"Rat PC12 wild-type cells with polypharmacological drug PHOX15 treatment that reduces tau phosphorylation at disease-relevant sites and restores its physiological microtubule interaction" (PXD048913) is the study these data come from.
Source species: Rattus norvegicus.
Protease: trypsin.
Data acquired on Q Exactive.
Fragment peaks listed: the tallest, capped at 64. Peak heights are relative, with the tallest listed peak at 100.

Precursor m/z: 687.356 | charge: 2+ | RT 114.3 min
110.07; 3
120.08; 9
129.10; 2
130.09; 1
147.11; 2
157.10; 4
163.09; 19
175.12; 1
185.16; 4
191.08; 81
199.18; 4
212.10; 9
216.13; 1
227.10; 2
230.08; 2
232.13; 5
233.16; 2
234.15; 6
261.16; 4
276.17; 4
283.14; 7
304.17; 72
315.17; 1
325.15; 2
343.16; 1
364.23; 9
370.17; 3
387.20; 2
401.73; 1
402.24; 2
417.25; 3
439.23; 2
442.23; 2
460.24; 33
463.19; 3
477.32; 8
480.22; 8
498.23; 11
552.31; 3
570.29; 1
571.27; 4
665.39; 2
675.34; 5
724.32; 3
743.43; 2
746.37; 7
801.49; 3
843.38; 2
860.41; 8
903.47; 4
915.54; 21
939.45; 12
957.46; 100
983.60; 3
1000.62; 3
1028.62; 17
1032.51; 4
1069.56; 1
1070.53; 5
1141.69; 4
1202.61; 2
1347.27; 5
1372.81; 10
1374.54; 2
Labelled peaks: 120.08: immonium F | 129.10: y1-H2O | 130.09: y1-NH3 | 147.11: y1 | 163.09: a1 | 191.08: b1 | 212.10: internal-PN | 216.13: y2-H2O | 227.10: internal-PE | 234.15: y2 | 276.17: a2 | 283.14: internal-PNA | 304.17: b2 | 370.17: internal-PNAS | 417.25: b3 | 442.23: y4-H2O | 460.24: y4 | 498.23: internal-PNASQ | 570.29: y5-H2O | 571.27: y5-NH3 | 675.34: y6 | 746.37: y7 | 843.38: y8-NH3 | 860.41: y8 | 939.45: y9-H2O | 957.46: y9
Peptide call: [+43.0058]-FLIPNASQPESK
How sure: fairly confident
Formula: C61H96N16O20
Share of listed intensity explained: 72%
Cleavages seen: 9 of 11
Protein: 14-3-3 protein zeta/delta (Ywhaz, P63102)
Location: 104-115
Protein's organism: Rattus norvegicus